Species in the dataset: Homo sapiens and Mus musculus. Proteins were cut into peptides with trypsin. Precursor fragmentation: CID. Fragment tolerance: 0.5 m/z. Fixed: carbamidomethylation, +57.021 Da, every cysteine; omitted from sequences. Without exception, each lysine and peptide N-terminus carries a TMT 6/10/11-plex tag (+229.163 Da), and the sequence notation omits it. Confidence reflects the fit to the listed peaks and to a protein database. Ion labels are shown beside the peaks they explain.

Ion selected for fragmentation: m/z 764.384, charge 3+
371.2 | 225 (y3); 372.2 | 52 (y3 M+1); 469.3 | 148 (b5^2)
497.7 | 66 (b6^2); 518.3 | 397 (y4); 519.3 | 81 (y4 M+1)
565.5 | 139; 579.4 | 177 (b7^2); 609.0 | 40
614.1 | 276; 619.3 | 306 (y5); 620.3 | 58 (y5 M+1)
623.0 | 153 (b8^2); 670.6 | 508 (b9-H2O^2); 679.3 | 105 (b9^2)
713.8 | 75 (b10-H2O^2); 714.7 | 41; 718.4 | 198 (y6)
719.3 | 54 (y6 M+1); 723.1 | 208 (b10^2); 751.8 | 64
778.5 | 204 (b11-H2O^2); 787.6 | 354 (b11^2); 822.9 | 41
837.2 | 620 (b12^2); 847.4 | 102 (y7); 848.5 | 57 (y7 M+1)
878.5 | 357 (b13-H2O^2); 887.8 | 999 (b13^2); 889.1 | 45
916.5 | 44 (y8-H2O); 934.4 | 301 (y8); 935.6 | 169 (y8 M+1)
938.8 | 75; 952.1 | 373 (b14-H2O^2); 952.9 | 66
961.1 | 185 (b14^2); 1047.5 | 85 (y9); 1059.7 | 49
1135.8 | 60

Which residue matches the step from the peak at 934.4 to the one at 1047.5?
Gap 113.1: leucine or isoleucine (L/I), residue mass 113.1.

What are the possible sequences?
FHMYEGYSLSEVTFPVR
ID confidence: 0.99
Alternative assignments: none found

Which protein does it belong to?
Purine nucleoside phosphorylase (Pnp2, Q9D8C9, Mus musculus), residues 100 to 116.

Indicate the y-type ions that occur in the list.
y3, y4, y5, y6, y7, y8 and y9.

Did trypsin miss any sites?
Missed cleavages: none.